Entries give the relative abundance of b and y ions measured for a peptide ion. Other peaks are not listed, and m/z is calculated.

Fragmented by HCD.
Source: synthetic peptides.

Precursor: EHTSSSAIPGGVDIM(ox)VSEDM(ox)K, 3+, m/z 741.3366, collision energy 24
147.113 3 y(1)
267.109 2 b(2)
294.148 3 y(2)
409.175 3 y(3)
436.180 2 y(7)^2+
538.218 3 y(4)
562.273 3 b(12)^2+
625.250 11 y(5)
700.290 23 b(7)
705.318 100 y(13)^2+
724.318 6 y(6)
749.846 4 b(15)^2+
761.860 4 y(14)^2+
813.374 54 b(8)
871.354 8 y(7)
907.417 4 b(18)^2+
984.438 5 y(8)
1024.469 4 b(11)
1099.465 9 y(9)
1123.538 2 b(12)
1238.565 3 b(13)
1255.554 3 y(11)
1312.576 2 y(12)
1409.629 10 y(13)

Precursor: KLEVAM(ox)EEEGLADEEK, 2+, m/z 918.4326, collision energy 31
147.113 36 y(1)
242.186 34 b(2)
276.155 96 y(2)
371.229 43 b(3)
470.297 45 b(4)
520.225 64 y(4)
591.262 100 y(5)
761.368 37 y(7)
1148.495 38 y(10)
1366.568 64 y(12)

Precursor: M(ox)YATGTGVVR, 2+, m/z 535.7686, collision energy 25
175.119 4 y(1)
274.187 4 y(2)
311.106 55 b(2)
345.201 1 y(7)^2+
373.256 1 y(3)
380.719 1 y(8)^2+
382.143 43 b(3)
430.277 9 y(4)
483.191 8 b(4)
531.325 7 y(5)
540.212 1 b(5)
588.346 40 y(6)
641.260 1 b(6)
689.394 89 y(7)
760.431 100 y(8)
797.350 1 b(8)
923.495 15 y(9)

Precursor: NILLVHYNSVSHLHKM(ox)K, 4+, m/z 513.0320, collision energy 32
147.113 16 y(1)
228.134 35 b(2)
294.148 20 y(2)
336.697 3 y(5)^2+
341.218 8 b(3)
405.226 9 y(6)^2+
422.243 15 y(3)
448.742 12 y(7)^2+
484.272 7 b(8)^2+
498.276 2 y(8)^2+
499.586 73 y(12)^3+
532.609 56 y(13)^3+
541.792 8 y(9)^2+
543.295 2 b(14)^3+
559.302 30 y(4)
570.303 64 y(14)^3+
598.814 20 y(10)^2+
607.998 100 y(15)^3+
645.693 2 y(16)^3+
672.386 13 y(5)
680.346 48 y(11)^2+
748.875 57 y(12)^2+
798.409 22 y(13)^2+
809.445 8 y(6)
854.951 6 y(14)^2+
878.486 9 b(15)^2+
896.477 14 y(7)
1196.620 3 y(10)